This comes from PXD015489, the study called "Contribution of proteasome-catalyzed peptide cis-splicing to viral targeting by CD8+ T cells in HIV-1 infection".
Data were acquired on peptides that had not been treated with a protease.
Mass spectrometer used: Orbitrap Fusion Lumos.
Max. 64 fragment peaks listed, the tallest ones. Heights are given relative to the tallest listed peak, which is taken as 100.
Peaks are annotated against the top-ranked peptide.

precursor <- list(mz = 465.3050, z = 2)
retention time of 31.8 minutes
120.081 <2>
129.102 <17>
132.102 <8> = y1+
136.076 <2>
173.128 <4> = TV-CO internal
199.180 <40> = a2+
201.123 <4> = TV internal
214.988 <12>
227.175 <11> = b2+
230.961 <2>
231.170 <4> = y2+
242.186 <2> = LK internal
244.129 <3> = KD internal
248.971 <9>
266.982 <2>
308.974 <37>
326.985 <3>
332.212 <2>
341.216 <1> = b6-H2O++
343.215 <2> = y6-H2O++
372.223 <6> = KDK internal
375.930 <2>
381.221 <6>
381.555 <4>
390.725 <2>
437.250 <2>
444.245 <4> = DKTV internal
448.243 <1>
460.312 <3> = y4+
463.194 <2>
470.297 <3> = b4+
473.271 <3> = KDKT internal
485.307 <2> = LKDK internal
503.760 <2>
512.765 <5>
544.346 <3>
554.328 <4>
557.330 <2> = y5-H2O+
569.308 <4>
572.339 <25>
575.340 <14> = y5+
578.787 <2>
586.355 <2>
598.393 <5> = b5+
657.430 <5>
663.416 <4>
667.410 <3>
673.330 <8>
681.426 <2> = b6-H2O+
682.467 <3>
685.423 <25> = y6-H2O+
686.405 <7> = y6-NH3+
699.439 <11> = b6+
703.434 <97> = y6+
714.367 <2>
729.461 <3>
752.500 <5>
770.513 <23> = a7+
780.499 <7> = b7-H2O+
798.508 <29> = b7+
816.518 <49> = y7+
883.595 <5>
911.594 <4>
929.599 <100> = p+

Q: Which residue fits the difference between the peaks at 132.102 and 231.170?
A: A difference of 99.068 is observed; it matches valine (V), residue mass 99.068.

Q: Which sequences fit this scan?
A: LLKDKTVL
Estimated confidence: 99%

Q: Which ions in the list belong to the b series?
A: b2, b4, b5, b6 and b7.

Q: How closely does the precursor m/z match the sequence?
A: Calc. m/z 465.3051, error -0.3 ppm.

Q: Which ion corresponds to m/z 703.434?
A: The ion at m/z 703.434 is y6+, corresponding to the last 6 residues (KDKTVL), charge 1+.